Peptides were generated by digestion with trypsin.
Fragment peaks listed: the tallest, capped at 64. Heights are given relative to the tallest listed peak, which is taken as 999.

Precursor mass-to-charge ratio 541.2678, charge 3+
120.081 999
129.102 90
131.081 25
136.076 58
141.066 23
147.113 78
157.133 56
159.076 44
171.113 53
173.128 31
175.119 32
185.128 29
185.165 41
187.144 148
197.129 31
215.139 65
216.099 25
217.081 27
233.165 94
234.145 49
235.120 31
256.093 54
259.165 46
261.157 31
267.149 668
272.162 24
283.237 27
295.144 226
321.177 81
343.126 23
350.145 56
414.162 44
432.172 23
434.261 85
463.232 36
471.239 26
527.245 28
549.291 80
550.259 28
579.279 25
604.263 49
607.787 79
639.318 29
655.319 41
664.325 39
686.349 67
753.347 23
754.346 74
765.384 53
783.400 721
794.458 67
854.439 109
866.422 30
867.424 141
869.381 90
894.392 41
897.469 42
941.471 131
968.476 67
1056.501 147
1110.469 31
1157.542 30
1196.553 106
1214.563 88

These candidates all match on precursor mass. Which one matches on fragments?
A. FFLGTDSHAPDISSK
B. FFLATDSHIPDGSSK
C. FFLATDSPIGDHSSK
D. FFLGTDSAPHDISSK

Result: D, FFLGTDSAPHDISSK. b and y ions with a match: 15 for A, 7 for B, 7 for C and 17 for D.

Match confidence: 99%
Fragment matches: 120.081 -> imm(F) | 129.102 -> y1-H2O | 131.081 -> GT-CO internal | 141.066 -> GT-H2O internal | 147.113 -> y1 | 159.076 -> GT internal | 171.113 -> LG internal | 217.081 -> TD internal | 234.145 -> y2 | 235.120 -> PH internal | 267.149 -> a2 | 272.162 -> LGT internal | 295.144 -> b2 | 321.177 -> y3 | 350.145 -> PHD internal | 434.261 -> y4 | 463.232 -> PHDI internal | 471.239 -> y9 2+ | 549.291 -> y5 | 550.259 -> PHDIS internal | 579.279 -> y11 2+ | 607.787 -> y12 2+ | 655.319 -> y13-H2O 2+ | 664.325 -> y13 2+ | 686.349 -> y6 | 765.384 -> y7-H2O | 783.400 -> y7 | 854.439 -> y8 | 941.471 -> y9 | 1056.501 -> y10 | 1157.542 -> y11 | 1196.553 -> y12-H2O | 1214.563 -> y12